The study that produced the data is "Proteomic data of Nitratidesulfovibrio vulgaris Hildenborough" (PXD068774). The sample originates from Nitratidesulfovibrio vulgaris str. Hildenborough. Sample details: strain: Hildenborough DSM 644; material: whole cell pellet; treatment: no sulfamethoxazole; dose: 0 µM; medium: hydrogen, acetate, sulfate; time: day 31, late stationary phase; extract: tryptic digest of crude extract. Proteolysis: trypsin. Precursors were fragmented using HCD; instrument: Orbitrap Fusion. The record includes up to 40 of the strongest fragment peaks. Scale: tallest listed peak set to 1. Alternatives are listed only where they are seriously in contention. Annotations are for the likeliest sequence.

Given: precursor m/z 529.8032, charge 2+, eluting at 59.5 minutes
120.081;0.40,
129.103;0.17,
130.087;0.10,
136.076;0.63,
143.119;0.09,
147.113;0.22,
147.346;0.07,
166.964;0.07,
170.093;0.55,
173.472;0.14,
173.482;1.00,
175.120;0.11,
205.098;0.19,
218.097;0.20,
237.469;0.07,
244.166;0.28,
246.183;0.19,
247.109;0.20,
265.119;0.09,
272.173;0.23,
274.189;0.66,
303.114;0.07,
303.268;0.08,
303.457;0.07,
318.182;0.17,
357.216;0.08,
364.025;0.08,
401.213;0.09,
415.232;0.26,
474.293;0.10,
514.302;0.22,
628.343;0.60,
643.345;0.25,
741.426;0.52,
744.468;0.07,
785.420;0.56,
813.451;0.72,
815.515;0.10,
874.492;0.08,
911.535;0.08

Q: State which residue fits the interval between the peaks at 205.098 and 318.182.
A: The observed gap, 113.084, agrees with the residue mass of leucine or isoleucine (L/I), 113.084.

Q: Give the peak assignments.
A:
  147.113 y1
  244.166 y2
  415.232 y4
  514.302 y5
  628.343 y6
  741.426 y7
  911.535 y9
  205.098 b2
  318.182 b3
  129.103 y1-H2O
  130.087 y1-NH3
  120.081 F immonium

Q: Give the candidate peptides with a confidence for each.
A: FGIINVGNPK
ID confidence: 99%

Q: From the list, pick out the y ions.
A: y1, y2, y4, y5, y6, y7 and y9.

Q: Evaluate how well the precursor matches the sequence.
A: Calc. m/z 529.8033, error -0.2 ppm.